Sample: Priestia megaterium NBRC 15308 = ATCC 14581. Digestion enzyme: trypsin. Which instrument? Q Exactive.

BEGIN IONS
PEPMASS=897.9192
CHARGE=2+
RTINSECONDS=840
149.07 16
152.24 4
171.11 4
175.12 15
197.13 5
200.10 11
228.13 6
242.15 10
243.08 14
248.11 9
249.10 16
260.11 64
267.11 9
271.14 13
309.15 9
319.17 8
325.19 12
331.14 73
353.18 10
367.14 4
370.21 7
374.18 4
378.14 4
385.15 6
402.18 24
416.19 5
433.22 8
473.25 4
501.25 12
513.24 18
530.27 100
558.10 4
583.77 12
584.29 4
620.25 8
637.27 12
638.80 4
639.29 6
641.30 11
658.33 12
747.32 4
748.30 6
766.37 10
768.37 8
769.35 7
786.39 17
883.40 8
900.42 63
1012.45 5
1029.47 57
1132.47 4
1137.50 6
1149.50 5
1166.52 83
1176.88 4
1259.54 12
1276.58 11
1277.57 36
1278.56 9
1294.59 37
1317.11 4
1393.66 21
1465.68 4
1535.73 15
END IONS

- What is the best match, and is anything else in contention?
  - MQAAVQHENQQPNGSR - 0.99

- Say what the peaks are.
  171.11 -> AV internal | 175.12 -> y(1) | 200.10 -> QA internal | 228.13 -> VQ internal | 242.15 -> AAV internal | 243.08 -> b(2)-NH3 | 249.10 -> HE-H2O internal | 260.11 -> b(2) | 267.11 -> HE internal | 271.14 -> QAA internal | 319.17 -> y(3) | 331.14 -> b(3) | 370.21 -> QAAV internal | 374.18 -> a(4) | 385.15 -> b(4)-NH3 | 402.18 -> b(4) | 416.19 -> y(4)-NH3 | 433.22 -> y(4) | 473.25 -> a(5) | 501.25 -> b(5) | 513.24 -> y(5)-NH3 | 530.27 -> y(5) | 583.77 -> y(10)^2 | 638.80 -> y(11)-H2O^2 | 639.29 -> y(11)-NH3^2 | 641.30 -> y(6)-NH3 | 658.33 -> y(6) | 766.37 -> b(7) | 768.37 -> y(14)^2 | 769.35 -> y(7)-NH3 | 786.39 -> y(7) | 883.40 -> y(8)-NH3 | 900.42 -> y(8) | 1012.45 -> y(9)-NH3 | 1029.47 -> y(9) | 1137.50 -> b(10) | 1149.50 -> y(10)-NH3 | 1166.52 -> y(10) | 1276.58 -> y(11)-H2O | 1277.57 -> y(11)-NH3 | 1294.59 -> y(11) | 1393.66 -> y(12) | 1535.73 -> y(14)

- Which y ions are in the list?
  y1, y3, y4, y5, y6, y7, y8, y9, y10, y11, y12 and y14.

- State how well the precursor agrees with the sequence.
  The deviation from the calculated m/z of 897.9186 is +0.6 ppm.

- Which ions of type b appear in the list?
  b2, b3, b4, b5, b7 and b10.

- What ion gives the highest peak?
  The signal at m/z 530.27 is annotated y(5): the last 5 residues (PNGSR), charge 1+.